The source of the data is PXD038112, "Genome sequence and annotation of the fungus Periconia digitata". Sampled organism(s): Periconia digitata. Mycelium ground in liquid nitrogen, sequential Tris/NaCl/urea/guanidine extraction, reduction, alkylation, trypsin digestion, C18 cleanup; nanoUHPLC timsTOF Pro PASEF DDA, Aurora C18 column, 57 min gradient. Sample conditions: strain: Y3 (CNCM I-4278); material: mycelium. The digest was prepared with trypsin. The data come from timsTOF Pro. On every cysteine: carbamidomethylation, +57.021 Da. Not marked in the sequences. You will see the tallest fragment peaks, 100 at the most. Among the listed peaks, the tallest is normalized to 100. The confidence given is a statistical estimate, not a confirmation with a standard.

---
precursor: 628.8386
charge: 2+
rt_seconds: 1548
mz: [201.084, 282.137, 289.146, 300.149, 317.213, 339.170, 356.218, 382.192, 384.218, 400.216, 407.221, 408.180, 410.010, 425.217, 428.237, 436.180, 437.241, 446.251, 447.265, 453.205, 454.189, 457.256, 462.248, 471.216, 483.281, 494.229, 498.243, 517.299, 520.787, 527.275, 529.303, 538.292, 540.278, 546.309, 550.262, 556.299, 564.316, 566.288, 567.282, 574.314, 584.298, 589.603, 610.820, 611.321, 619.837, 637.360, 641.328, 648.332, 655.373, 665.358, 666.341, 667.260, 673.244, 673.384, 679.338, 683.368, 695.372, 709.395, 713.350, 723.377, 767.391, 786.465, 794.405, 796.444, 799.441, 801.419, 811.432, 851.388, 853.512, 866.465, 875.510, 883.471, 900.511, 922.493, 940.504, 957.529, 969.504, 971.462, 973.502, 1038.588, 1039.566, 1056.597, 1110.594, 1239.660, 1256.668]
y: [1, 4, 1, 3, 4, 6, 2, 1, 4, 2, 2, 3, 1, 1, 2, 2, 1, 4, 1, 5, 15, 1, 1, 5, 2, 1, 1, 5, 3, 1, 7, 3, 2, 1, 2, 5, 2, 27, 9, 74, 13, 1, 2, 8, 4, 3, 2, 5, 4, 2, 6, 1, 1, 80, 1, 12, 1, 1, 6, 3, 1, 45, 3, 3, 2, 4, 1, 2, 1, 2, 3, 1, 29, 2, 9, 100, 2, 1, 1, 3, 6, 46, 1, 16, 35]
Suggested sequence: EAVGNLVGAEGLK
Estimated confidence: almost certain
Runners-up: -
Monoisotopic mass: 1255.6772 Da; Intensity explained: 81%; Cleavages seen: 10 of 12; Protein's organism: Periconia digitata
Ions assigned: 201.08 is b2; 300.15 is b3; 317.21 is y3; 384.22 is VGNL internal; 446.25 is y4; 453.21 is b5-H2O; 454.19 is b5-NH3; 471.22 is b5; 517.30 is y5; 556.30 is y6-H2O; 564.32 is y12(2+); 566.29 is b6-H2O; 567.28 is b6-NH3; 574.31 is y6; 584.30 is b6; 619.84 is precursor-H2O(2+); 655.37 is y7-H2O; 665.36 is b7-H2O; 666.34 is b7-NH3; 673.38 is y7; 683.37 is b7; 786.47 is y8; 794.41 is b9-NH3; 811.43 is b9; 883.47 is y9-NH3; 900.51 is y9; 940.50 is y10-NH3; 957.53 is y10; 1038.59 is y11-H2O; 1039.57 is y11-NH3; 1056.60 is y11; 1110.59 is y12-NH3; 1256.67 is precursor